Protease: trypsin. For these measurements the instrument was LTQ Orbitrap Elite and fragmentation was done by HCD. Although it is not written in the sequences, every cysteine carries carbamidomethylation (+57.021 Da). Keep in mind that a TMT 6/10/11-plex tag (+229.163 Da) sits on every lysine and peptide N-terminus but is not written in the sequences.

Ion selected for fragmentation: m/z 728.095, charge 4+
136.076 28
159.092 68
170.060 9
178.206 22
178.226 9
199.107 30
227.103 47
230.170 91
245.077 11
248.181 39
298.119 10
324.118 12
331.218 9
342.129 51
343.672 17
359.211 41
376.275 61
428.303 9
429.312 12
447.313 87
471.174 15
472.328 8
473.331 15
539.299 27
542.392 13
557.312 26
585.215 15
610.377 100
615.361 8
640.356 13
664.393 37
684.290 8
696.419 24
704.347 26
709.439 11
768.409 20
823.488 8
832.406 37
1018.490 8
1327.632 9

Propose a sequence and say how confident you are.
EPTM[Oxidation]QWQEDPEPEDENVYAK 0.99

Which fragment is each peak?
136.08 [imm. Y] | 159.09 [imm. W] | 199.11 [internal PT] | 227.10 [internal PE] | 230.17 [cleaved tag] | 245.08 [internal ED] | 324.12 [internal EDP-18] | 331.22 [a1] | 342.13 [internal EDP] | 359.21 [b1] | 376.28 [y1] | 447.31 [y2] | 471.17 [internal EDPE] | 539.30 [b3-18] | 557.31 [b3] | 585.22 [internal PEDEN] | 610.38 [y3] | 704.35 [b4] | 709.44 [y4] | 768.41 [b5-64] | 823.49 [y5] | 832.41 [b5] | 1018.49 [b6]

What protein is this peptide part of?
NADH dehydrogenase [ubiquinone] 1 beta subcomplex subunit 11, mitochondrial (Ndufb11, O09111), residues 48 to 67.

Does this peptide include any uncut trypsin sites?
No site was missed.

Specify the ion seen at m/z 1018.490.
m/z 1018.490 is due to b6, that is, the first 6 residues (EPTMQW), charge 1+.

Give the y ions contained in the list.
y1, y2, y3, y4 and y5.